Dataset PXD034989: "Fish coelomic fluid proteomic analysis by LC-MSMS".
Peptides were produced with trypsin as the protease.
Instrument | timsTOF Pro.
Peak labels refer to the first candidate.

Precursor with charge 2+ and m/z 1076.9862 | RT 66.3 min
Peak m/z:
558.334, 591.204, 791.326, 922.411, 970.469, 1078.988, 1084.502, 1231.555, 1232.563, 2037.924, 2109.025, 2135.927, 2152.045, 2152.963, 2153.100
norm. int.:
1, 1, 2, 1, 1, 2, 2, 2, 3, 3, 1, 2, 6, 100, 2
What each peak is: 558.334 y5, 1084.502 y9, 1231.555 y10 +F, 2037.924 y18, 922.411 b9, 591.204 b6-H2O, 791.326 b8-H2O, 2152.963 parent, 1232.563 y10+i
Candidate peptides:
* DGGSEYSLIFDNC(+57.02)HLAAQR, possible